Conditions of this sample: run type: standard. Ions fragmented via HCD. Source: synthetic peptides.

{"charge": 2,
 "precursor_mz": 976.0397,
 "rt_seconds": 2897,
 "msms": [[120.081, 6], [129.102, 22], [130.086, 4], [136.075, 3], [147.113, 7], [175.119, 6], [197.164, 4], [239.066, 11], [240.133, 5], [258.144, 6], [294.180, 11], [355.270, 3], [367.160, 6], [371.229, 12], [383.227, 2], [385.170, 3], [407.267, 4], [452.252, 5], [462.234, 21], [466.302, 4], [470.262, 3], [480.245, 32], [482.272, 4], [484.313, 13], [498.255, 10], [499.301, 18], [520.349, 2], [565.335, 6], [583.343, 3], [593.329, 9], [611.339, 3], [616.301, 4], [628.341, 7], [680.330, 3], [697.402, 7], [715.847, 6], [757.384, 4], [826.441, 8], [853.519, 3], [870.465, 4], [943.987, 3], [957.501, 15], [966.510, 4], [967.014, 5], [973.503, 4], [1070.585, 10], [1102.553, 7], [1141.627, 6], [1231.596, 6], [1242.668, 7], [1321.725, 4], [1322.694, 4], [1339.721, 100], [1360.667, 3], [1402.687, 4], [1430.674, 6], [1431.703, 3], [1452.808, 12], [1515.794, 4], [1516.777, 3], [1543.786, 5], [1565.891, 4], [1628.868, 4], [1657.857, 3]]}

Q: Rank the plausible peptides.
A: QEKLLPTALSLEEPNIR (prob. 0.90)

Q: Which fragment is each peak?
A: y1 at 175.119 | y4 at 499.301 | y5 at 628.341 | y6 at 757.384 | y7 at 870.465 | y8 at 957.501 | y9 at 1070.585 | y10 at 1141.627 | y11 at 1242.668 | y12 at 1339.721 | y14 at 1565.891 | b13 at 1452.808 | y4-NH3 at 482.272 | y12-NH3 at 1322.694 | internal KLL at 355.270 | internal EKL at 371.229 | internal LPTA at 383.227 | internal PTALS at 470.262 | internal EKLL at 484.313 | internal PTALSL at 583.343